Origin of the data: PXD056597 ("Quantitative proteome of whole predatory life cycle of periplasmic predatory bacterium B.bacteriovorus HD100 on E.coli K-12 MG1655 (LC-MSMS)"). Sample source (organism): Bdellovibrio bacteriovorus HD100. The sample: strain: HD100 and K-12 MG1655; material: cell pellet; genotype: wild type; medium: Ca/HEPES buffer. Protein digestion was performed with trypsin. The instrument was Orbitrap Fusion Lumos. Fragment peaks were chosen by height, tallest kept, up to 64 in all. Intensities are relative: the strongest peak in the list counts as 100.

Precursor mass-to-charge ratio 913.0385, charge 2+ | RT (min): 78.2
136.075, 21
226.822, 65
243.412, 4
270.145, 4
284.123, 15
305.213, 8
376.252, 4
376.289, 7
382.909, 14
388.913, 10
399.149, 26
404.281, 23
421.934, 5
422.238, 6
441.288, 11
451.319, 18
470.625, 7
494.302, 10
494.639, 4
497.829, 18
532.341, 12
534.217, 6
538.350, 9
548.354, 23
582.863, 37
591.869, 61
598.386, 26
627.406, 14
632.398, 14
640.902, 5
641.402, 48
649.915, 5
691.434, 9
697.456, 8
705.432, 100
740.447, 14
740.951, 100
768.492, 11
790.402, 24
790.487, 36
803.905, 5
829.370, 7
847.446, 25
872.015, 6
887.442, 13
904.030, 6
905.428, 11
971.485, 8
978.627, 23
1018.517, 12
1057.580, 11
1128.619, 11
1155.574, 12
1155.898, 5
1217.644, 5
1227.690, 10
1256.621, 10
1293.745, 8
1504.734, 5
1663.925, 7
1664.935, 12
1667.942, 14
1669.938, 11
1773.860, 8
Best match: (tmtpro)-VQGEEPLAVFK(tmtpro)
ID confidence: 0.99
Monoisotopic mass: 1824.0642 Da
Precursor mass error: -1.0 ppm
Matched intensity: 20%
Backbone bonds with an ion: 8 of 10
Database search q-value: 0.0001
Protein: Small ribosomal subunit protein uS7 (rpsG, Q6MJ12)
Location: 54-64
Precursor neutral mass: 1824.062 Da
Order not shown by the fragments: G3-E5
Explained peaks:
y1+ 451.319
y2+ 598.386
y3+ 697.456
y4+ 768.492
y5++ 441.288
y6+ 978.627
y9+ 1293.745
b1+ 404.281
b2+ 532.341
b5+ 847.446
b7+ 1057.580
b8+ 1128.619
b9+ 1227.690
a1+ 376.289
precursor-H2O++ 904.030
cleaved tag 305.213
Probable second peptide in the scan: (tmtpro)-K(tmtpro)GSITSVQAVYVPADDYTDPAPATTFTHLDATTNLDR (5+, m/z 912.87): y7+ 790.402, y8+ 905.428, y9+ 1018.517, y10+ 1155.574, y11+ 1256.621, y13+ 1504.734, y16+ 1773.860